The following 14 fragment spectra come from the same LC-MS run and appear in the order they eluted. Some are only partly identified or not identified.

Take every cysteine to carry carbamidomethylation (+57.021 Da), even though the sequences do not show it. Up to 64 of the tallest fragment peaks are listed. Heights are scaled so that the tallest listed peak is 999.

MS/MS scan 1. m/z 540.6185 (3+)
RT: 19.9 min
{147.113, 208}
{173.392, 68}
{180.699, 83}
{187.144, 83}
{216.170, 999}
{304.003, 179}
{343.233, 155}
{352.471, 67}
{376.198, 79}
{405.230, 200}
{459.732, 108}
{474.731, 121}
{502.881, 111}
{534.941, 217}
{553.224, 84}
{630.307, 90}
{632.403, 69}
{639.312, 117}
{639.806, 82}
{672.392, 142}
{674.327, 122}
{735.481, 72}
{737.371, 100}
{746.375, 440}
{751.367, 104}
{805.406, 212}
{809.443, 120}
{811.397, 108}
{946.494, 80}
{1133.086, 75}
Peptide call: KTDETVHHVETPVK - 90%
Calculated monoisotopic mass: 1618.8315 Da
Intensity explained: 46%
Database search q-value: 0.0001
Protein: Uncharacterized protein isoform X1 (LOC100001114, A0AC58ISR3)
Precursor neutral mass: 1618.834 Da
Residues whose order the peaks leave open: T2-V6, V9-T11, P12-V13
Annotated peaks: 147.11 = y1, 343.23 = y3, 672.39 = y6, 809.44 = y7, 405.23 = y7++, 746.38 = y13++, 674.33 = b6, 811.40 = b7, 474.73 = b8++, 639.31 = b11++, 737.37 = b13++, 630.31 = b11-H2O++, 534.94 = precursor-NH3+++

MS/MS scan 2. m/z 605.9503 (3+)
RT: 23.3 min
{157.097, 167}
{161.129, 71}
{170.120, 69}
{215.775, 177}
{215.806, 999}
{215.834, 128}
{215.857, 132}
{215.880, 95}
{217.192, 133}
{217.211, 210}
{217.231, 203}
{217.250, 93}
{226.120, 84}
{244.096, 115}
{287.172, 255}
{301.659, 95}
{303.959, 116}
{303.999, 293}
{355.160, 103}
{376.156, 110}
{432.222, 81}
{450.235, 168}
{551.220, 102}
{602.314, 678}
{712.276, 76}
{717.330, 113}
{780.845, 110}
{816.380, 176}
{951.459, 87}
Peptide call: SPAEDRDDNTIPQETK - 90%
Calculated monoisotopic mass: 1814.8282 Da
Intensity explained: 27%
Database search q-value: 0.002
Protein: AP-3 complex subunit delta-1 (ap3d1, A0A8M3AM99)
Precursor neutral mass: 1814.829 Da
Residues whose order the peaks leave open: S1-P2, E4-T10, P12-K16
Annotated peaks: 602.31 = y5, 301.66 = y5++, 780.85 = y13++, 816.38 = y14++, 551.22 = b10++, 157.10 = a2, 355.16 = internal-PQE

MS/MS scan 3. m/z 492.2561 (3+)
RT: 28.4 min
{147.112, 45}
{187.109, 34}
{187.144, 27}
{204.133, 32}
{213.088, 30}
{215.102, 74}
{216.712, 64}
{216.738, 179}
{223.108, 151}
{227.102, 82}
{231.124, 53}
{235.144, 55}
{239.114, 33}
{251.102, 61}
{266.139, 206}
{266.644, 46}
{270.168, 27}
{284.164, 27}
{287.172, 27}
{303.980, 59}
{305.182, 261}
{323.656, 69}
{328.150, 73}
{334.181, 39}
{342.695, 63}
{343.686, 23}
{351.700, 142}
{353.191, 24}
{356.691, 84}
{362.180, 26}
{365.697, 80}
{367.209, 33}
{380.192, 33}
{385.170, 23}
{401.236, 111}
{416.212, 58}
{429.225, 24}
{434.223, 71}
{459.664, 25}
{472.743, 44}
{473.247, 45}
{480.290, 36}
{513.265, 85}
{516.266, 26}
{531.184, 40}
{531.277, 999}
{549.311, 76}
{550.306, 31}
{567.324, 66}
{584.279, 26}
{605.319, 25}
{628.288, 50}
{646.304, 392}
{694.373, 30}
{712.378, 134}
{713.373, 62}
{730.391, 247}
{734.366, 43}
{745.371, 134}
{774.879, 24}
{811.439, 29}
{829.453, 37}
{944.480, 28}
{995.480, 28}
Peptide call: KHTLSYVDPETGK - 99%
Calculated monoisotopic mass: 1473.7464 Da
Intensity explained: 75%
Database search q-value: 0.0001
Protein: Succinate dehydrogenase [ubiquinone] flavoprotein subunit, mitochondrial (sdha, Q7ZVF3)
Precursor neutral mass: 1473.746 Da
Residues whose order the peaks leave open: K1-T3
Annotated peaks: 147.11 = y1, 204.13 = y2, 305.18 = y3, 434.22 = y4, 531.28 = y5, 266.14 = y5++, 646.30 = y6, 323.66 = y6++, 745.37 = y7, 367.21 = b3, 480.29 = b4, 567.32 = b5, 284.16 = b5++, 730.39 = b6, 365.70 = b6++, 829.45 = b7, 944.48 = b8, 472.74 = b8++, 187.11 = y2-NH3, 287.17 = y3-H2O, 416.21 = y4-H2O, 513.27 = y5-H2O, 628.29 = y6-H2O, 549.31 = b5-H2O, 712.38 = b6-H2O, 356.69 = b6-H2O++, 811.44 = b7-H2O, 213.09 = internal-DP, 215.10 = internal-VD, 223.11 = internal-SY-CO, 227.10 = internal-PE, 239.11 = internal-HT, 251.10 = internal-SY, 328.15 = internal-PET, 385.17 = internal-PETG, 473.25 = b8++ isotope

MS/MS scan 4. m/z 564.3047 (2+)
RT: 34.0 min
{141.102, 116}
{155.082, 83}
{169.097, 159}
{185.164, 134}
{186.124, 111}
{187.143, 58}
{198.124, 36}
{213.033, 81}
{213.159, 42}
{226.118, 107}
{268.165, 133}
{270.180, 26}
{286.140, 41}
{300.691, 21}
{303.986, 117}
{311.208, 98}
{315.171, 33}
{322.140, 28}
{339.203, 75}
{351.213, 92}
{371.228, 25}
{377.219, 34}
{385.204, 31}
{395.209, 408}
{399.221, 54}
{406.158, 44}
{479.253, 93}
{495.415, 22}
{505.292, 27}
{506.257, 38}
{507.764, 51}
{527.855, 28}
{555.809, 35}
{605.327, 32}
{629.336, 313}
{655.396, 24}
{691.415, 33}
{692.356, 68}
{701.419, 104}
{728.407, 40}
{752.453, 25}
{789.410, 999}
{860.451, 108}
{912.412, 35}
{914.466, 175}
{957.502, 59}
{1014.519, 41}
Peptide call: LGPAPSVETTR - 99%
Calculated monoisotopic mass: 1126.5982 Da
Intensity explained: 60%
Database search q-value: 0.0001
Protein: S-arrestin (saga, Q6NUV2)
Precursor neutral mass: 1126.595 Da
Residues whose order the peaks leave open: T9-R11
Annotated peaks: 377.22 = y3, 506.26 = y4, 605.33 = y5, 692.36 = y6, 789.41 = y7, 395.21 = y7++, 860.45 = y8, 957.50 = y9, 479.25 = y9++, 1014.52 = y10, 507.76 = y10++, 268.17 = b3, 339.20 = b4, 311.21 = a4, 141.10 = internal-PA-CO, 155.08 = internal-GP, 169.10 = internal-PA, 226.12 = internal-GPA

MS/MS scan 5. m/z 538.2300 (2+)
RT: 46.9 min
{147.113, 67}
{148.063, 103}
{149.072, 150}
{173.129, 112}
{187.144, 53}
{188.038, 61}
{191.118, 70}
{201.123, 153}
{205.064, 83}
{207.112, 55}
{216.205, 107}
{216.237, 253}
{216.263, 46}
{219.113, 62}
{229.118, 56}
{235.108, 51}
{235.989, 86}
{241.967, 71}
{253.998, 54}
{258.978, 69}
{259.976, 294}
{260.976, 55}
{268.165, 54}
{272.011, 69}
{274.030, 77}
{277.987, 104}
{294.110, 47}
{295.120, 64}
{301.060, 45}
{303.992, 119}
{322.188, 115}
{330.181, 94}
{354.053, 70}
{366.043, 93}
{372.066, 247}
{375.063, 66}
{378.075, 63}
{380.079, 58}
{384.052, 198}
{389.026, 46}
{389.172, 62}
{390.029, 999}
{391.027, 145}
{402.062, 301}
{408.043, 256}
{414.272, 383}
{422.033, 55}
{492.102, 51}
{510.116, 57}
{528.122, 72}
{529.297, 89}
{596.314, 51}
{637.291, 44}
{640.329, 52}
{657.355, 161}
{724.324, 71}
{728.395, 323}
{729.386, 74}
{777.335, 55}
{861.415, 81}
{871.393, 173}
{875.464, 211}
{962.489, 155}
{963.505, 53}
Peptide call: GM[Oxidation]FSAEDFR - 90%
Calculated monoisotopic mass: 1074.4440 Da
Intensity explained: 6%
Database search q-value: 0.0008
Protein: V-type proton ATPase subunit F (atp6v1f, Q6DRK0)
Precursor neutral mass: 1074.445 Da
Residues whose order the peaks leave open: G1-M2, A5-D7, F8-R9
Annotated peaks: 322.19 = y2, 637.29 = y5, 724.32 = y6, 871.39 = y7, 205.06 = b2
Probable co-eluting peptide: LSFAQDPAVK, 2+, precursor 538.29. Ions: 147.11 = y1, 201.12 = b2, 414.27 = y4, 529.30 = y5, 657.36 = y6, 728.40 = y7, 875.46 = y8, 962.49 = y9

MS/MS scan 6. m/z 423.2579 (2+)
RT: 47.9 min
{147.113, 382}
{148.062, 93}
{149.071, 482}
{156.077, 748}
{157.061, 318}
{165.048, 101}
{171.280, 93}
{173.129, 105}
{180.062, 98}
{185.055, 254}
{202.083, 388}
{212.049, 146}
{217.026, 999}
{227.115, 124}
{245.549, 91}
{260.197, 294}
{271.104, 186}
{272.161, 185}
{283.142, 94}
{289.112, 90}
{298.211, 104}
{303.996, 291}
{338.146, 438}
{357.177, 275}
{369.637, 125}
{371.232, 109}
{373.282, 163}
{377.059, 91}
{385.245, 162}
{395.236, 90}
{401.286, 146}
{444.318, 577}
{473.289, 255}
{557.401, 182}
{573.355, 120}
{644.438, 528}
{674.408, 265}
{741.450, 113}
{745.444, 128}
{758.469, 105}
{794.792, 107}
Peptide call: SNSLALIK - 99%
Calculated monoisotopic mass: 844.5018 Da
Intensity explained: 40%
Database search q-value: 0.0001
Protein: Cytoplasmic dynein 1 heavy chain 1 (dync1h1, Q2LEK1)
Precursor neutral mass: 844.501 Da
Residues whose order the peaks leave open: none
Annotated peaks: 147.11 = y1, 260.20 = y2, 373.28 = y3, 444.32 = y4, 557.40 = y5, 644.44 = y6, 758.47 = y7, 202.08 = b2, 289.11 = b3, 741.45 = y7-NH3, 371.23 = y7-NH3++, 185.06 = b2-NH3, 271.10 = b3-H2O, 272.16 = internal-SLA, 298.21 = internal-LAL, 385.25 = internal-SLAL

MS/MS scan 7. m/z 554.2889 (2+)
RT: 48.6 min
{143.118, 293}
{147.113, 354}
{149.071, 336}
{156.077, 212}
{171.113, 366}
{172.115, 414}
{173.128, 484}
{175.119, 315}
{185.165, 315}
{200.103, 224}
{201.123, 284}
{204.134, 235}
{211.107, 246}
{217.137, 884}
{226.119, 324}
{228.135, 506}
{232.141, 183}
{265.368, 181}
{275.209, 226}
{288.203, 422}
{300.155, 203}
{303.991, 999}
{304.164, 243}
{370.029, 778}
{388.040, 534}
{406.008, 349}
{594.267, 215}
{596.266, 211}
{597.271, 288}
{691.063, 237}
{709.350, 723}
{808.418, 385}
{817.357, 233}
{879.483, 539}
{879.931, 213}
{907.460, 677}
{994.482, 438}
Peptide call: LGEVLYEER - 99%
Calculated monoisotopic mass: 1106.5608 Da
Intensity explained: 23%
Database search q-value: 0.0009
Protein: SOUL4 (soul4, F2XG13)
Precursor neutral mass: 1106.563 Da
Residues whose order the peaks leave open: Y6-E7
Annotated peaks: 175.12 = y1, 304.16 = y2, 596.27 = y4, 709.35 = y5, 808.42 = y6, 994.48 = y8, 171.11 = b2, 300.16 = b3, 143.12 = a2

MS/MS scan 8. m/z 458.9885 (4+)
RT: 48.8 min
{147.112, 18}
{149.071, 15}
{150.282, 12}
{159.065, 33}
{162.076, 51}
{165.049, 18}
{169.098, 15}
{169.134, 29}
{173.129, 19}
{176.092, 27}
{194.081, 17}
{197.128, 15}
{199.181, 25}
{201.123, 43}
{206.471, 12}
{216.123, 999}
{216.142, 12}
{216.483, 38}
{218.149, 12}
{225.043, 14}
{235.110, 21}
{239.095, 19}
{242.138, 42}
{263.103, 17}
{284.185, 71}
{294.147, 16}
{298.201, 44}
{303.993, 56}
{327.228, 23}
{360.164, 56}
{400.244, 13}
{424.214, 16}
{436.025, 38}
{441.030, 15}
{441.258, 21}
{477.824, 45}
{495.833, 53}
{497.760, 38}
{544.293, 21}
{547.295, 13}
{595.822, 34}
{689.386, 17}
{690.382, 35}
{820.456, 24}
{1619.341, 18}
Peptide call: VDLSNNPVAIEHIHM[Oxidation]K - 90%
Calculated monoisotopic mass: 1831.9251 Da
Intensity explained: 6%
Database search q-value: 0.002
Protein: Endoplasmic reticulum transmembrane protein (bcap31, Q7ZUJ4)
Precursor neutral mass: 1831.925 Da
Residues whose order the peaks leave open: V1-N6, A9-H12, I13-H14
Annotated peaks: 147.11 = y1, 294.15 = y2, 544.29 = y4, 497.76 = y8++, 547.30 = y9++, 595.82 = y10++

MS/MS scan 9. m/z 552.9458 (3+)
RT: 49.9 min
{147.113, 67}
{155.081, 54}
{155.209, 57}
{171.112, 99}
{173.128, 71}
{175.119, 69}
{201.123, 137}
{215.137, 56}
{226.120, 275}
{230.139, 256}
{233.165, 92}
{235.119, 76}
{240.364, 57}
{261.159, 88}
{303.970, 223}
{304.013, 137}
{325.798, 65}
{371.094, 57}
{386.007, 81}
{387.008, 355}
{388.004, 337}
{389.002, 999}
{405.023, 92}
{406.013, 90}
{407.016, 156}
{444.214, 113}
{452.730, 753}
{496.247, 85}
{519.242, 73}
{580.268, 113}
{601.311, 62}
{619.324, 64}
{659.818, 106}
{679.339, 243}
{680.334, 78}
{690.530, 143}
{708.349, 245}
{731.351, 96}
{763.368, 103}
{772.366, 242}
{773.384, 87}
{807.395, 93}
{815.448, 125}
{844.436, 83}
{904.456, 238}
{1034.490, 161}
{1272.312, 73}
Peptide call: IGAPHFTAQDEETLK - 99%
Calculated monoisotopic mass: 1655.8155 Da
Intensity explained: 15%
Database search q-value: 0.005
Protein: Phosphodiesterase (pde6a, Q800E7)
Precursor neutral mass: 1655.816 Da
Residues whose order the peaks leave open: H5-F6, T7-D10, E11-L14
Annotated peaks: 147.11 = y1, 619.32 = y5, 1034.49 = y9, 659.82 = y11++, 708.35 = y12++, 772.37 = y14++, 171.11 = b2, 601.31 = y5-H2O, 763.37 = y14-H2O++

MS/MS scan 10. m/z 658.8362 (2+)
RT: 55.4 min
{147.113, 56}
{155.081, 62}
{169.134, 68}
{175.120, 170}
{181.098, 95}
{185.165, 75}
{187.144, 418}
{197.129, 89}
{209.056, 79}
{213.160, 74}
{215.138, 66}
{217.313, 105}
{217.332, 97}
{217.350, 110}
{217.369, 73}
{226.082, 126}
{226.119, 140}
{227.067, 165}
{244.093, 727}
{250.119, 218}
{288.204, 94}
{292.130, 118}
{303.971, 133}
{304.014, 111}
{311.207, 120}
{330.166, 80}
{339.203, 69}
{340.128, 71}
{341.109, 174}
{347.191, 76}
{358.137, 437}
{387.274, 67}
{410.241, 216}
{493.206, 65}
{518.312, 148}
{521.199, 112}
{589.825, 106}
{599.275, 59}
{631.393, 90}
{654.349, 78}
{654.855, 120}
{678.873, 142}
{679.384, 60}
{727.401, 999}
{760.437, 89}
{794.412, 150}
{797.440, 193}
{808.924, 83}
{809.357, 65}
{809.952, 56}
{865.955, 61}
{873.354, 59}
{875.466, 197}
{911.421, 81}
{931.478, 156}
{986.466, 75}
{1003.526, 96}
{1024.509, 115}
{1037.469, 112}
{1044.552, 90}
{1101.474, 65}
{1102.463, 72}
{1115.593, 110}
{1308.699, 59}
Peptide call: AAGNQDEIMVIR - 90%
Calculated monoisotopic mass: 1315.6554 Da
Intensity explained: 11%
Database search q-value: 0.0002
Precursor neutral mass: 1315.658 Da
Residues whose order the peaks leave open: A1-N4
Annotated peaks: 175.12 = y1, 288.20 = y2, 387.27 = y3, 518.31 = y4, 631.39 = y5, 760.44 = y6, 875.47 = y7, 1003.53 = y8
Probable co-eluting peptide: DQNYPGAIAIHHPNVAEK, 3+, precursor 658.67. Ions: 147.11 = y1, 244.09 = b2, 347.19 = y3, 358.14 = b3, 521.20 = b4, 794.41 = y7, 931.48 = y8, 1115.59 = y10

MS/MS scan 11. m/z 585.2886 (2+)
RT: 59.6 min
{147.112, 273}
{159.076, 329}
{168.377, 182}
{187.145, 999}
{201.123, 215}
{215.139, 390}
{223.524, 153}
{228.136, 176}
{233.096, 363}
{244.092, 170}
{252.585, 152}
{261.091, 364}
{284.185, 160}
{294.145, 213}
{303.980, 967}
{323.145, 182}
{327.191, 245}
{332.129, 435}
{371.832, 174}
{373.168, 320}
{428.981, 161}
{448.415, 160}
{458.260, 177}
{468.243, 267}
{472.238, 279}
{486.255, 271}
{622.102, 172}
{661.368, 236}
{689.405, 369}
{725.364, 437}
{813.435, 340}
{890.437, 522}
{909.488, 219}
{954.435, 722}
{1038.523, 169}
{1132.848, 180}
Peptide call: MEALGQFVM[Oxidation]K - 99%
Calculated monoisotopic mass: 1168.5621 Da
Intensity explained: 24%
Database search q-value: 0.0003
Protein: Guanine nucleotide-binding protein subunit beta-5b (gnb5b, Q6PBY0)
Precursor neutral mass: 1168.563 Da
Residues whose order the peaks leave open: G5-V8
Annotated peaks: 147.11 = y1, 294.15 = y2, 725.36 = y6, 909.49 = y8, 1038.52 = y9, 261.09 = b2, 332.13 = b3, 661.37 = y6-CH4SO, 233.10 = a2

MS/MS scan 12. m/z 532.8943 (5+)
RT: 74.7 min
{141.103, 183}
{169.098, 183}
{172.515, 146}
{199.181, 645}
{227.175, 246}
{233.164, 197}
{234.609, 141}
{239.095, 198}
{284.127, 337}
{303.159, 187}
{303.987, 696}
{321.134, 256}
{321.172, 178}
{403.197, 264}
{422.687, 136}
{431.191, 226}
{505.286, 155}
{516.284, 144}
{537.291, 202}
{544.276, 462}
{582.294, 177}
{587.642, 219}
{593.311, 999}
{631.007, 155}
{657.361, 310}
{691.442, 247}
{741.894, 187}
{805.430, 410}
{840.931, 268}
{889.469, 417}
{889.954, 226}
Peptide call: LIPADFLIPAQSQHPIRDNLHHK - 90%
Calculated monoisotopic mass: 2659.4347 Da
Intensity explained: 57%
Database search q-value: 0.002
Protein: Glucose-6-phosphate isomerase (gpia, A0A8M1PDD1)
Precursor neutral mass: 2659.435 Da
Residues whose order the peaks leave open: P3-F6, Q11-K23
Annotated peaks: 805.43 = y13++, 537.29 = y13+++, 840.93 = y14++, 889.47 = y15++, 593.31 = y15+++, 631.01 = y16+++, 227.18 = b2, 657.36 = b6, 199.18 = a2, 141.10 = internal-PA-CO, 169.10 = internal-PA, 284.13 = internal-PAD, 431.19 = internal-PADF, 544.28 = internal-PADFL

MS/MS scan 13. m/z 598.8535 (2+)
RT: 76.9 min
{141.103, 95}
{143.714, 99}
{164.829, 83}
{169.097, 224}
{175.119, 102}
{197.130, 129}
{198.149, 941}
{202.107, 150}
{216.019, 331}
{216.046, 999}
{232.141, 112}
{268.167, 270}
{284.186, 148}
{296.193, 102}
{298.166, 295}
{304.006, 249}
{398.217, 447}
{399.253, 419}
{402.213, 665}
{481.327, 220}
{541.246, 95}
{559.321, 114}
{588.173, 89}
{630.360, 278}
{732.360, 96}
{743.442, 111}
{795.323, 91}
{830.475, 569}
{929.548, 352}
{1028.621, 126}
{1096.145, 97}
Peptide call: APVVSIAVLDGR - 99%
Calculated monoisotopic mass: 1195.6925 Da
Intensity explained: 29%
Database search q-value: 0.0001
Protein: Lethal(2) giant larvae protein homolog 1 isoform X1 (llgl1, A0A8M2BBF6)
Precursor neutral mass: 1195.692 Da
Residues whose order the peaks leave open: A1-P2, V8-D10
Annotated peaks: 175.12 = y1, 232.14 = y2, 559.32 = y5, 630.36 = y6, 743.44 = y7, 830.48 = y8, 929.55 = y9, 1028.62 = y10, 169.10 = b2, 268.17 = b3, 141.10 = a2

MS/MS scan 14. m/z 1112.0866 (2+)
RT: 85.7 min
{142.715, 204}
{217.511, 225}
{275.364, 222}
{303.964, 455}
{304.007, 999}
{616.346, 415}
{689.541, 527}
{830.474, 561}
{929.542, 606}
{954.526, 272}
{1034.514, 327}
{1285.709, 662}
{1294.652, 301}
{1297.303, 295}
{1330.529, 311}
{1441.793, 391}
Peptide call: VLNGPDGEGVADAVVTLNNQIK - 60%
Precursor neutral mass: 2222.159 Da
Annotated peaks: 616.35 = y5, 830.47 = y7, 929.54 = y8, 1285.71 = y12, 1441.79 = y14, 1294.65 = b14

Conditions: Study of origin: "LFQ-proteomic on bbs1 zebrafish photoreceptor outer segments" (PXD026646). This one is from Danio rerio. Outer segments isolated from dissected retinae, sucrose gradient enrichment, iST kit digestion (trypsin), iRT spike-in; nanoLC C18 (M-Class) on Q Exactive HF-X, DDA top20 HCD, label-free quantification. The sample: material: photoreceptor outer segments (retina); genotype: bbs1 knockout; time: adult, 5 months; extract: sucrose gradient enriched outer segments. Digestion of the proteins employed trypsin. The spectra were recorded with HCD fragmentation.